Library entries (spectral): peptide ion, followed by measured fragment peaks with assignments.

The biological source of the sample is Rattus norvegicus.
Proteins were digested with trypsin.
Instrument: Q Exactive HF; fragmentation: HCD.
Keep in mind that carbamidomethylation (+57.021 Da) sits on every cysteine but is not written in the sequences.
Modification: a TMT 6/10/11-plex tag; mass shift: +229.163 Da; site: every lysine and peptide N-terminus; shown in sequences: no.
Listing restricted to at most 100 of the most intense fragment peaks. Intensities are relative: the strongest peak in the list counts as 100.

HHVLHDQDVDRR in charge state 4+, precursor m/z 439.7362
101.072,2 = immonium Q;110.059,2
110.072,100 = immonium H;110.081,3
112.088,9 = immonium R-NH3;113.071,2
136.075,2;138.066,2
146.060,3;157.108,3 = y1-H2O
158.060,2;158.093,3 = y1-NH3
166.061,4;166.114,31 = y2^2
170.120,3;175.119,31 = y1
175.157,3;184.119,2 = b1^2
185.164,3;209.140,6 = internal HV-CO
216.857,21;216.883,2
223.155,4 = internal LH-CO;230.171,17 = intact tag
230.654,2;234.125,4
237.133,4 = internal HV;238.650,17
244.093,2 = internal DQ;248.181,5
251.151,12 = internal LH;252.648,41 = b2^2
253.093,9 = internal HD;272.173,3
273.162,31 = y4^2;288.185,16
302.182,16 = b3^2;304.286,3
310.695,4;313.211,4 = y2-H2O
314.195,3 = y2-NH3;331.220,20 = y2
339.235,9 = a1;347.499,11 = y8^3
350.222,3 = internal HVL;358.723,3 = b4^2
366.175,6 = internal LHD;366.227,4
367.229,72 = b1;385.196,3 = y9^3
386.194,4 = y6-NH3^2;394.228,2
394.703,17 = y6^2;407.742,27
410.699,3;413.259,2
429.224,5 = y3-NH3;432.222,2
452.219,14 = y7^2;463.904,3 = y11^3
465.243,2 = internal VLHD;476.297,8 = a2
484.766,5 = b6^2;490.733,3
496.179,7 = internal HDQD;503.292,3
504.212,3;504.290,56 = b2
512.234,7 = y8-NH3^2;512.729,4
520.747,31 = y8^2;527.308,4 = y4-H2O
528.295,3 = y4-NH3;545.311,3 = y4
555.313,2;568.782,4 = y9-NH3^2
575.367,3 = a3;577.290,40 = y9^2
586.505,2;603.359,10 = b3
606.316,6 = b8^2;606.807,2
609.256,4;624.334,2
626.828,10 = y10^2;631.819,2
632.306,2;642.339,3 = y5-H2O
643.322,3 = y5-NH3;710.271,6
716.437,7 = b4;720.393,2
721.398,4;747.329,2
771.377,3 = y6-NH3;788.393,3 = y6
823.359,4;886.404,4 = y7-NH3
903.413,2 = y7;1443.733,2
Probability correct: 99%

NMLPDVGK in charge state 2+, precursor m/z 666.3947
110.072,7;120.081,4
136.076,6;173.150,6
175.119,23;175.156,6
176.160,8;188.161,6
197.128,3;217.710,8
229.167,4;230.171,100 = intact tag
247.197,4;248.181,8
315.260,5;330.234,7
331.233,3;343.255,13
344.214,20 = b1;354.217,5
358.229,32;371.241,59
375.166,4;376.276,33 = y1
416.248,4;433.298,10 = y2
443.318,4;447.259,6 = a2
456.339,9;457.297,4
463.308,7;464.269,3
469.300,6;471.315,23
475.255,27 = b2;475.338,3
487.274,3;490.320,9
527.377,11;532.367,23 = y3
550.344,11;551.338,3
560.340,6 = a3;568.367,28
571.346,5;577.355,3
579.315,6;584.398,17
585.402,21;587.323,7
588.339,35 = b3;638.347,5
639.441,4;646.411,15
647.413,22;656.927,5
657.430,22;657.907,13
658.385,12;659.377,4
683.468,6;684.471,13
700.410,6;740.484,3
741.489,4;744.448,44 = y5
745.463,20;746.480,19
799.488,5;800.416,12 = b5
805.442,11;807.457,5
840.561,4;857.536,7 = y6
859.566,8;860.570,12
870.522,4;876.467,3
943.453,4;955.606,5
956.576,3;959.482,14
960.482,38;972.655,9
973.650,17;974.635,4
988.573,5 = y7;989.562,6
991.577,3;1101.738,6
1102.645,6;1103.622,3
1156.677,3;1157.649,3
1159.642,3;1172.763,14
1173.753,32;1174.722,31
1175.711,28;1177.692,16
Probability correct: 99%

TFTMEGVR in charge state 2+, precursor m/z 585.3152
102.056,17 = immonium E;110.072,24
112.087,9 = immonium R-NH3;115.086,6
116.071,5;120.081,11 = immonium F
136.076,11;158.093,14 = y1-NH3
173.149,5;175.119,66 = y1
175.155,7;188.160,6
216.732,8;216.767,15
216.872,6;216.892,9
216.912,6;229.167,14
230.171,89 = intact tag;244.091,7
248.181,14;266.693,15
300.241,15;301.206,7
301.242,24;313.159,8
325.700,6;328.237,25
329.239,32;331.213,48 = b1
338.180,6;343.254,10
359.212,6;370.183,23
374.228,10;376.276,65
388.726,10;400.273,8
404.693,16;413.205,12
418.692,11;422.758,11
427.205,52;444.298,6
452.720,5;461.234,13
469.745,7;471.315,16
473.324,6;478.284,5 = b2
483.747,10;489.361,48
490.358,9;496.271,16
505.315,6;509.779,9
510.288,5;551.781,8
552.784,44;557.366,10
563.297,11;564.973,9
568.264,5;576.307,10 = precursor-H2O^2
576.793,8 = precursor-NH3^2;579.330,13 = b3
602.440,6;607.356,7
625.310,6;650.401,15
659.470,34;706.369,10
706.857,6;710.373,10 = b4
713.458,10;736.409,18
747.455,11;756.382,6
762.898,5;788.509,20
789.498,7;790.421,6
798.425,12;798.931,21
799.430,23;827.467,7
839.416,20 = b5;840.408,8
844.506,100;849.482,6
853.390,7;896.439,21 = b6
897.429,6;940.447,7
995.495,7 = b7;1011.489,12
1012.495,24;1013.498,24
1016.503,5;1093.548,5
Probability correct: 99%

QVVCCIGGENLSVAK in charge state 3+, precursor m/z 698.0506
102.056,4 = immonium E;110.072,5
115.051,7;133.043,16 = immonium C(cam)
136.076,5;157.097,6
183.113,4;185.093,6
186.088,4;187.071,7
200.140,6;216.665,20
216.690,7;226.083,5 = internal GGE-H2O
228.135,7 = internal IGG;230.078,5
230.171,37 = intact tag;233.130,11
244.094,14 = internal GGE;248.181,6
261.124,8;278.686,10
297.158,5;301.116,9 = internal GEN
301.207,5;304.300,5
347.710,7;352.254,4
358.136,11 = internal GGEN;358.229,9 = b1
358.702,8;372.245,5
376.276,69 = y1;390.166,8
393.215,5;432.756,26
433.249,9;446.312,4
447.314,98 = y2;449.757,6
457.296,20 = b2;465.303,10
471.236,8;471.305,9
475.344,19;476.244,7
481.260,4;493.296,7
495.262,4;511.305,7
523.773,6;524.795,6
536.338,5;546.382,53 = y3
547.276,11;556.366,43 = b3
586.339,25;604.388,21
607.320,5;608.323,84
630.315,4;632.418,4
633.415,100 = y4;648.321,14
689.394,4;689.897,23
716.398,25 = b4;719.362,12
730.367,14;746.505,14 = y5
767.450,12;785.421,19
789.485,71;811.465,27
833.413,5;848.434,8 = a5
858.503,4;860.543,12 = y6
864.506,18;876.428,39 = b5
898.507,6;904.515,10
926.487,8;948.431,65
951.532,6;961.528,10
989.510,33 = b6;1046.529,19 = b7
1047.510,26;1048.585,29
1086.604,5 = y9-NH3;1103.588,12
1104.577,6;1167.635,4
1232.591,13 = b9;1238.678,10
1239.674,17;1241.683,14
1242.682,15;1346.641,8 = b10
Probability correct: 99%